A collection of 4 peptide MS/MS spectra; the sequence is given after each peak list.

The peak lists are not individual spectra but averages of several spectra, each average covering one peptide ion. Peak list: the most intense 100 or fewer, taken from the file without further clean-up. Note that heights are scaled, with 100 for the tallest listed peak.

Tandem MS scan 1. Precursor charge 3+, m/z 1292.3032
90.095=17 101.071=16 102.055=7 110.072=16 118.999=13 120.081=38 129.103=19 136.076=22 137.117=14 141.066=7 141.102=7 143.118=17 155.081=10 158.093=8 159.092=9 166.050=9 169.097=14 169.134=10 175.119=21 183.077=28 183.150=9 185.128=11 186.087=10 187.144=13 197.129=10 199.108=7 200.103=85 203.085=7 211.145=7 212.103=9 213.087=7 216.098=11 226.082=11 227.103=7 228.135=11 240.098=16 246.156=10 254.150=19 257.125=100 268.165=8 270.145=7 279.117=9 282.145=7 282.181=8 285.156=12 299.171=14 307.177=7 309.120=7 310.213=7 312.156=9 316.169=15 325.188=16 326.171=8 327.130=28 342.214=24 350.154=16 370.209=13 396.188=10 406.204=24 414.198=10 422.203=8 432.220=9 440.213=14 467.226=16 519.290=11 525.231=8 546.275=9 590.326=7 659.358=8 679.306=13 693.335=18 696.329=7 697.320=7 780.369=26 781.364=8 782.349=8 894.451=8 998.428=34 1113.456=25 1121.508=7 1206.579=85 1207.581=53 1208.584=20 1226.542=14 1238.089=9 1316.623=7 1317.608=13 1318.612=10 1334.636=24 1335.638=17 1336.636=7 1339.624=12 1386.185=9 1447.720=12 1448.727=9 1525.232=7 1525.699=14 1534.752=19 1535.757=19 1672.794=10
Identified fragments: 257.125: b3 | 200.103: b2 | 1206.579: y12 | 1207.581: y12 iso1 | 120.081: Imm-F | 183.077: b2-NH3 | 780.369: y8 | 406.204: y4 | 342.214: a4 | 1334.636: y13 | 175.119: y1 | 1208.584: y12 iso2 | 1535.757: y15 iso1 | 1534.752: y15 | 693.335: y7 | 1335.638: y13 iso1 | 110.072: Imm-H | 467.226: b5-NH3 | 350.154: internal-FMA | 240.098: b3-NH3 | 101.071: Imm-Q | 316.169: internal-MAL | 299.171: internal-QGI | 1317.608: y13-NH3 | 370.209: b4 | 1447.720: y14 | 285.156: internal-GIN | 519.290: y5 | 185.128: internal-AL | 216.098: internal-SQ | 228.135: internal-IN | 186.087: internal-QG | 414.198: internal-GINE | 1318.612: y13-NH3 iso1 | 279.117: internal-FM | 1448.727: y14 iso1 | 781.364: y8 iso1 | 158.093: y1-NH3 | 697.320: b7-NH3 | 696.329: b7-H2O | 1336.636: y13 iso2 | 1316.623: y13-H2O | 102.055: Imm-E | 590.326: y6 | 1121.508: y21-NH3++ | 203.085: internal-MA
ID: AQGINETLFMALITLESQENHSIQPSELSCALGSSR (probable)
Modified residues: none

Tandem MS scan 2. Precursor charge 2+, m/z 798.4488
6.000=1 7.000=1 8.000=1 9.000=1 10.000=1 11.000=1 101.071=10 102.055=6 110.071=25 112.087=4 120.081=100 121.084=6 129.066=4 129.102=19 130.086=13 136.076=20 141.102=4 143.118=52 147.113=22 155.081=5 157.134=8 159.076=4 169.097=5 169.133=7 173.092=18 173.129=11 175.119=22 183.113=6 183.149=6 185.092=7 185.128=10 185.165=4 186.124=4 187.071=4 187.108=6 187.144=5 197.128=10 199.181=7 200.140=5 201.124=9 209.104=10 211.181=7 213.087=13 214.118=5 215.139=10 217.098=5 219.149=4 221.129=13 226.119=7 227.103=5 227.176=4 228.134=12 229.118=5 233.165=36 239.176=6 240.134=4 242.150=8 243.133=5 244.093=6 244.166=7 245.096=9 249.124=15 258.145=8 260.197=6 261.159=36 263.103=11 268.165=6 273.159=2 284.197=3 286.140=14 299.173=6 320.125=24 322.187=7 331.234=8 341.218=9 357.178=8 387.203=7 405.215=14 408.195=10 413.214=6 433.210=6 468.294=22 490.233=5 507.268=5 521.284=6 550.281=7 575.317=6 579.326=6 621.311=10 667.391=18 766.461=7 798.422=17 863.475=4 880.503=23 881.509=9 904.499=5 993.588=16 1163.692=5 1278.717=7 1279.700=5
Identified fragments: 120.081: Imm-F | 143.118: a2 | 110.071: Imm-H | 320.125: internal-FN(deam)G | 880.503: y8 | 468.294: y4 | 147.113: y1 | 129.102: y1-H2O | 667.391: y6 | 993.588: y9 | 405.215: a4 | 286.140: internal-N(deam)GL | 130.086: y1-NH3 | 408.195: internal-AQHA | 101.071: Imm-Q | 341.218: internal-LIN | 881.509: y8 iso1 | 331.234: y3 | 766.461: y7 | 1278.717: y12 | 322.187: internal-HAI | 299.173: internal-VAQ | 433.210: b4 | 579.326: y5-NH3 | 260.197: y2 | 413.214: internal-NVAQ | 121.084: Imm-F iso1 | 490.233: b5 | 1163.692: y11 | 1279.700: y12 iso1 | 863.475: y8-NH3 | 284.197: internal-GLI
ID: AVFN(deam)GLINVAQHAIK (secure)
Modified residues: deamidation on N4

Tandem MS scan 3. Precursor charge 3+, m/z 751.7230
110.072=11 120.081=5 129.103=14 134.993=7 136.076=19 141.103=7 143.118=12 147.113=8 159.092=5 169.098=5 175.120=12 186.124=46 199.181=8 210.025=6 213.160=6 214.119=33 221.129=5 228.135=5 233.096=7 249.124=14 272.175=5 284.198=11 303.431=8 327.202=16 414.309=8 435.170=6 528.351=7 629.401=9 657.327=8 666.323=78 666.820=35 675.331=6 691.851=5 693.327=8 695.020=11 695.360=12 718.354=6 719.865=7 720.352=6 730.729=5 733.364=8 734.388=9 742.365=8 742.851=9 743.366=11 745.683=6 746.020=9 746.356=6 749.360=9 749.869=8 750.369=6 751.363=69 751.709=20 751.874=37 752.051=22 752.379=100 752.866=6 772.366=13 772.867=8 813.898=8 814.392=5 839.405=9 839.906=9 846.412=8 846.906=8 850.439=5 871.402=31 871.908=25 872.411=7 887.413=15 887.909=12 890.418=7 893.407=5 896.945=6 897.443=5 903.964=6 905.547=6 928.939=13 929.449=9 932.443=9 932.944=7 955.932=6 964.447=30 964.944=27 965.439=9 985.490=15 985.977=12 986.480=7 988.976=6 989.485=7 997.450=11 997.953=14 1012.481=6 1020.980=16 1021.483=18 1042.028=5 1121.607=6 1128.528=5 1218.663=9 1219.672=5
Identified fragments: 985.490: y17++ | 928.939: y16++ | 175.120: y1 | 143.118: a2 | 695.360: y18+++ iso1 | 985.977: y17++ iso1 | 284.198: b3 | 695.020: y18+++ | 110.072: Imm-H | 929.449: y16++ iso1 | 813.898: y14++ | 693.327: y12++ | 657.327: y17+++ | 986.480: y17++ iso2 | 896.945: y16-CH4SO++ | 897.443: y16-CH4SO++ iso1 | 893.407: y7 | 1042.028: y18++ | 814.392: y14++ iso1
ID: AVIIDDKLGLNAHLEEEM(ox)AR (probable)
Modified residues: oxidation on M18

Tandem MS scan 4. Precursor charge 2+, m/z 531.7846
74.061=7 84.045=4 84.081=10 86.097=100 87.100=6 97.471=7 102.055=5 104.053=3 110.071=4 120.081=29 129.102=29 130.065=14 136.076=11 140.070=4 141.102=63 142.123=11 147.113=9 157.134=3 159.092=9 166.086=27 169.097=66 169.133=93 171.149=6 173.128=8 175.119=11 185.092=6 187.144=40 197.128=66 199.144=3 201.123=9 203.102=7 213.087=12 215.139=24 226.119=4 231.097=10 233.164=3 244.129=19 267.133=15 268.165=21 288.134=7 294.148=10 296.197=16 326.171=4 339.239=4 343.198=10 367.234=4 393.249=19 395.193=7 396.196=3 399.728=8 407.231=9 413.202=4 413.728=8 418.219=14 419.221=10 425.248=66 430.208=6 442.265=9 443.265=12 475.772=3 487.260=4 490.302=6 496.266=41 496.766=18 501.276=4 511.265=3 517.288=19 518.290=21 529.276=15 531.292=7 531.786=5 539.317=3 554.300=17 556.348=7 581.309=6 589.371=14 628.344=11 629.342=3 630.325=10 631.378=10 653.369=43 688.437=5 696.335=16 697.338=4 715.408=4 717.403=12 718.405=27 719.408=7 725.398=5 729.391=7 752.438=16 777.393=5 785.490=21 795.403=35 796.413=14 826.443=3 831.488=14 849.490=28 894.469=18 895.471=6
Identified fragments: 169.097: b2 | 141.102: a2 | 496.266: y8++ | 795.403: y6 | 120.081: Imm-F | 166.086: y1 | 268.165: b3 | 496.766: y8++ iso1 | 894.469: y7 | 296.197: internal-PVV | 696.335: y5 | 529.276: internal-VDKW | 267.133: y2 | 796.413: y6 iso1 | 84.081: Imm-K-NH3 | 343.198: internal-VDK | 159.092: Imm-W | 442.265: internal-VVDK | 74.061: Imm-T | 581.309: y4 | 430.208: internal-DKW | 895.471: y7 iso1 | 531.786: p++ | 777.393: y6-H2O | 725.398: internal-PVVDKW | 697.338: y5 iso1 | 339.239: a4 | 367.234: b4 | 487.260: y8-H2O++ | 539.317: internal-PVVDK
ID: APVVDKWTF (secure)
Modified residues: none

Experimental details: Organism of origin: Escherichia coli. How were the ions fragmented? By HCD.